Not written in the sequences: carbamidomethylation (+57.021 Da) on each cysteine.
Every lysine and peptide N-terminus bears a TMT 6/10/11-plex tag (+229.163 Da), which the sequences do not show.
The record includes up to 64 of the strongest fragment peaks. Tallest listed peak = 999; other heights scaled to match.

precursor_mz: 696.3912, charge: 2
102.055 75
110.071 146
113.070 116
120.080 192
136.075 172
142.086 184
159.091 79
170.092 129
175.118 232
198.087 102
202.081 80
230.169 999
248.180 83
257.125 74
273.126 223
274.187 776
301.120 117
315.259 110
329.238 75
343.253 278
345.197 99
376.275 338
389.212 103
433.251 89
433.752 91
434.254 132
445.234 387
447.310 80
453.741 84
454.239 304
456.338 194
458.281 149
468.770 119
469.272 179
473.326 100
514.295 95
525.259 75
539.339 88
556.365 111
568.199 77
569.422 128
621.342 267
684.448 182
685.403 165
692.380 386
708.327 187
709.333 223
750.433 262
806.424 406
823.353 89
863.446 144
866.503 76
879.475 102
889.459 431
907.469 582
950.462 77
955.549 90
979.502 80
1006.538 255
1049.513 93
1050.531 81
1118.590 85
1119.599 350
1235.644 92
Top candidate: LLLN(deam)GFDDVR
Posterior probability: 99%
Formula: C60[13C]4H103N14[15N]O19
Theoretical neutral mass: 1390.7659 Da
Precursor error: +1.4 ppm
Intensity explained: 31%
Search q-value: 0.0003
Protein match: Ankyrin repeat and sterile alpha motif domain containing 1A (ANKS1A, A0ABI8A7W1)
Protein positions: 738-747
Organism: Felis catus
Precursor neutral mass: 1390.768 Da
Stretches of unproven order: G5-D7
Assignments:
102.055 75 <?>
110.071 146 <?>
113.070 116 <?>
120.080 192 <immonium F>
136.075 172 <?>
142.086 184 <?>
159.091 79 <?>
170.092 129 <?>
175.118 232 <y1>
198.087 102 <?>
202.081 80 <?>
230.169 999 <cleaved tag>
248.180 83 <?>
257.125 74 <?>
273.126 223 <?>
274.187 776 <y2>
301.120 117 <?>
315.259 110 <a1>
329.238 75 <?>
343.253 278 <b1>
345.197 99 <?>
376.275 338 <?>
389.212 103 <y3>
433.251 89 <?>
433.752 91 <?>
434.254 132 <?>
445.234 387 <?>
447.310 80 <?>
453.741 84 <?>
454.239 304 <?>
456.338 194 <b2>
458.281 149 <?>
468.770 119 <?>
469.272 179 <?>
473.326 100 <?>
514.295 95 <?>
525.259 75 <y9++>
539.339 88 <?>
556.365 111 <?>
568.199 77 <?>
569.422 128 <b3>
621.342 267 <?>
684.448 182 <b4>
685.403 165 <?>
692.380 386 <?>
708.327 187 <y6>
709.333 223 <?>
750.433 262 <?>
806.424 406 <?>
823.353 89 <y7>
863.446 144 <?>
866.503 76 <?>
879.475 102 <?>
889.459 431 <?>
907.469 582 <?>
950.462 77 <?>
955.549 90 <?>
979.502 80 <?>
1006.538 255 <?>
1049.513 93 <y9>
1050.531 81 <?>
1118.590 85 <b8>
1119.599 350 <?>
1235.644 92 <?>

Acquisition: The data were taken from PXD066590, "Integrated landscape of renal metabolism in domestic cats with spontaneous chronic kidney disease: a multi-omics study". Sample origin: Felis catus. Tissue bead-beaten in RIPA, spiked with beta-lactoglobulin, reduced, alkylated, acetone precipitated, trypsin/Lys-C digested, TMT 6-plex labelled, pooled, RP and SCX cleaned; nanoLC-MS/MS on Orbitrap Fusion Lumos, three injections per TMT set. The sample: material: kidney cortex. The peptides come from proteins digested with trypsin. MS used: Orbitrap Fusion Lumos.